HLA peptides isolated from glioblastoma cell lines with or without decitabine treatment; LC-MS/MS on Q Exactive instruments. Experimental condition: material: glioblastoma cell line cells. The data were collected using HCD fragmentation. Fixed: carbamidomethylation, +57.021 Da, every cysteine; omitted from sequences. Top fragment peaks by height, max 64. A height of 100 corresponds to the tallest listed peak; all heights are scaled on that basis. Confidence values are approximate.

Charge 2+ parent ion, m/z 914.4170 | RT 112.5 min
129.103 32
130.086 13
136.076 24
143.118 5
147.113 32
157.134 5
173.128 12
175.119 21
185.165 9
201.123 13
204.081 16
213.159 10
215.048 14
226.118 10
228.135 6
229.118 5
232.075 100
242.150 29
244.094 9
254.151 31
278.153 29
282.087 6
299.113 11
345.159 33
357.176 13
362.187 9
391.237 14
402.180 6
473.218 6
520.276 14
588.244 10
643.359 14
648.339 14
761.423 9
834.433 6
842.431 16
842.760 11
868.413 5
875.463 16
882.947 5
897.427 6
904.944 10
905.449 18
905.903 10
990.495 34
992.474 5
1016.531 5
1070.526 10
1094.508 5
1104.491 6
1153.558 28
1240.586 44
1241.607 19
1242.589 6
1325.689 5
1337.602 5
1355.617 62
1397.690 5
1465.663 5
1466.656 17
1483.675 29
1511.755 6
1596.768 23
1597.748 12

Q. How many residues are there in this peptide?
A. Residue count: 15.

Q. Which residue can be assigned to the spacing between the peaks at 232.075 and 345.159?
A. A residue mass of 113.084, that of leucine or isoleucine (L/I), matches the observed gap of 113.084.

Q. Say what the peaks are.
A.
y1 +K	147.113
y2 +M	278.153
y3 +I	391.237
y4 +E	520.276
y5 +Q	648.339
y6 +L	761.423
y7 +N	875.463
y8 +D	990.495
y9 +Y	1153.558
y10 +S	1240.586
y11 +D	1355.617
y12 +Q	1483.675
y13 +L	1596.768
b2 +AC	232.075
b3 +L	345.159
b4 +Q	473.218
b5 +D	588.244
y1-H2O	129.103
y1-NH3	130.086
y11-H2O	1337.602
y12-H2O	1465.663
y12-NH3	1466.656
a2	204.081
precursor-NH3++	905.903
internal NL	228.135
internal LQ	242.150
internal QD	244.094
internal LQD	357.176
internal CLQ	402.180
imm Y	136.076

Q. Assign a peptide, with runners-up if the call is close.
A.
- ACLQDSYDNLQEIMK | high, 99%